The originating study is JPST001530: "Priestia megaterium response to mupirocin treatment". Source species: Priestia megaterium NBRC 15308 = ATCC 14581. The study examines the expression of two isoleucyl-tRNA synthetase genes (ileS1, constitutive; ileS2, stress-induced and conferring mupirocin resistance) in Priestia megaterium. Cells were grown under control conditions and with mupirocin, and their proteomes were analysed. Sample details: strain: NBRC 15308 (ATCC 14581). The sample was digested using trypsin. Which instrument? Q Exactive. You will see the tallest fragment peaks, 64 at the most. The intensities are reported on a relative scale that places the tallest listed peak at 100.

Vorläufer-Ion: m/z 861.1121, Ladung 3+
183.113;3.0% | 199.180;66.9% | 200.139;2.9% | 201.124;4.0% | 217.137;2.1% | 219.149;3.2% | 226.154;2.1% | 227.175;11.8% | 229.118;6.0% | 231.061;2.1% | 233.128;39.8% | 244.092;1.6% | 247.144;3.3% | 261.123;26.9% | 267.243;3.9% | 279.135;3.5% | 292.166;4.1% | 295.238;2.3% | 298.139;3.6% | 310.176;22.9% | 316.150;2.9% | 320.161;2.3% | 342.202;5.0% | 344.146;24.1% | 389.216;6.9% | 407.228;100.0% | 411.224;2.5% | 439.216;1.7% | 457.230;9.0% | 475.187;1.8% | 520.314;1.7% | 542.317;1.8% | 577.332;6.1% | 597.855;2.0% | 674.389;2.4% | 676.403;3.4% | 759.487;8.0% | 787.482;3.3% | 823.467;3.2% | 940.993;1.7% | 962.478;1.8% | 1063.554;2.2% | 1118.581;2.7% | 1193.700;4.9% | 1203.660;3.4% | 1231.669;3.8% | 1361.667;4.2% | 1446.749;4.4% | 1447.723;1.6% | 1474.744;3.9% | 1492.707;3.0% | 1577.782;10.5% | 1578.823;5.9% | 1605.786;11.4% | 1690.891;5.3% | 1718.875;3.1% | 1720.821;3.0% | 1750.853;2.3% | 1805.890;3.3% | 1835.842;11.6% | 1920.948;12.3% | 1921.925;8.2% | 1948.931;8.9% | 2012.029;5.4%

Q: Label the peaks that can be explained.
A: 310.176 is y2, 407.228 is y3, 520.314 is y4, 577.332 is y5, 676.403 is y6, 823.467 is y7, 1193.700 is y10, 940.993 is y16^2, 2012.029 is y17, 227.175 is b2, 342.202 is b3, 457.230 is b4, 292.166 is y2-H2O, 389.216 is y3-H2O, 439.216 is b4-H2O, 199.180 is a2, 201.124 is ID-CO internal, 219.149 is FV-CO internal, 229.118 is ID internal, 231.061 is DD internal, 233.128 is PY-CO internal, 244.092 is NE internal, 247.144 is FV internal, 261.123 is PY internal, 344.146 is IDD internal, 475.187 is DDLM internal

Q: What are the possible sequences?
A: LIDDLMNESEIDRTIFVGIPYK
Confidence: secure

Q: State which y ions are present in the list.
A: y2, y3, y4, y5, y6, y7, y10, y16 and y17.

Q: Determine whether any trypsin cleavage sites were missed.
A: 1: after R13.

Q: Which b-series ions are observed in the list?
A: b2, b3 and b4.

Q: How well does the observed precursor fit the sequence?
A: By calculation the m/z is 861.1121, which means an error of 0.0 ppm.